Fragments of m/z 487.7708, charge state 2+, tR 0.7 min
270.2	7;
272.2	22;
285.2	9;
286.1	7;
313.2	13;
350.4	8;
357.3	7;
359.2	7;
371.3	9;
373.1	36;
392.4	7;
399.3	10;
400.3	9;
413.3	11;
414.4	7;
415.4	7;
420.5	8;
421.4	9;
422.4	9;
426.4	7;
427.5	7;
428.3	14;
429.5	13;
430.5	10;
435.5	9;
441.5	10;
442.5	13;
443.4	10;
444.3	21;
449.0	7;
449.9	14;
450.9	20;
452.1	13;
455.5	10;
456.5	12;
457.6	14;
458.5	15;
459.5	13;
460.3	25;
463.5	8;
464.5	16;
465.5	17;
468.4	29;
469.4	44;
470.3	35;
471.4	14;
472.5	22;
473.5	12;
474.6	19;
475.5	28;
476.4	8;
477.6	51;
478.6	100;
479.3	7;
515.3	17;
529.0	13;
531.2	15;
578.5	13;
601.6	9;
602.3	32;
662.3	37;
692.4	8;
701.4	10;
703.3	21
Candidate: GAAIFAATPR 99%
Formula: C44H71N13O12
Intensity explained: 33%
Bond coverage: 5 of 9
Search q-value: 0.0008
Observed mass: 973.527 Da
Peak annotations: 272.2: y2 | 373.1: y3 | 444.3: y4 | 515.3: y5 | 662.3: y6 | 313.2: b4 | 460.3: b5 | 531.2: b6 | 602.3: b7 | 703.3: b8 | 285.2: a4 | 478.6: precursor-H2O^2

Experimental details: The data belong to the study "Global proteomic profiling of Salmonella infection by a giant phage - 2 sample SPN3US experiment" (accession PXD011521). Cleaved with trypsin. Which instrument? LTQ Orbitrap Velos. The fragment scans are low resolution (about ±0.5 m/z).